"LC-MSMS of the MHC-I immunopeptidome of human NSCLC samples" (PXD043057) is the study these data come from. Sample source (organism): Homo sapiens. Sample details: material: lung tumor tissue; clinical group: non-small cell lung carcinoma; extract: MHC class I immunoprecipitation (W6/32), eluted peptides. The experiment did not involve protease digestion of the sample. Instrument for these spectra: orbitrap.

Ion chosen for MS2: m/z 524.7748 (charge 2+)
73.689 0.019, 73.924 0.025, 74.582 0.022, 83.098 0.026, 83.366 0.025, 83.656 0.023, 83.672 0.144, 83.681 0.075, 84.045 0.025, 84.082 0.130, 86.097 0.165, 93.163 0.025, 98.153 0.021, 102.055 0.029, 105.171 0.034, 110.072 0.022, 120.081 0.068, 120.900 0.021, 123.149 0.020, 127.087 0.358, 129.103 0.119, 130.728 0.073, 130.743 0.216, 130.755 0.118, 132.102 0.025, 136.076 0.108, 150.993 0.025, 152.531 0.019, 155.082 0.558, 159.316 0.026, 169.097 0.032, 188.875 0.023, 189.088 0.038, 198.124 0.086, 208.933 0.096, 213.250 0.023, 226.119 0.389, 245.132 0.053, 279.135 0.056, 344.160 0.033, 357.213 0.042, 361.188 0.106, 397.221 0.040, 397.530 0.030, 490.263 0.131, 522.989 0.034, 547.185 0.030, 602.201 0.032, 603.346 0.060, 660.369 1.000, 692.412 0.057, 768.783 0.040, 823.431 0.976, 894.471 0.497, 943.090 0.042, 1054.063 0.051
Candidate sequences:
  GPAYGLSREV, probability 0.99
PTMs: none
Chemical formula: C46H73N13O15
Calculated monoisotopic mass: 1047.5349 Da
Error: +0.1 ppm
Matched intensity: 67%
Bond coverage: 5 of 9
Peak labels: 490.263 y4; 603.346 y5; 660.369 y6; 823.431 y7; 894.471 y8; 155.082 b2; 226.119 b3; 127.087 a2; 198.124 a3; 169.097 int(PA); 84.045 immonium E-H2O; 86.097 immonium L/I; 102.055 immonium E; 136.076 immonium Y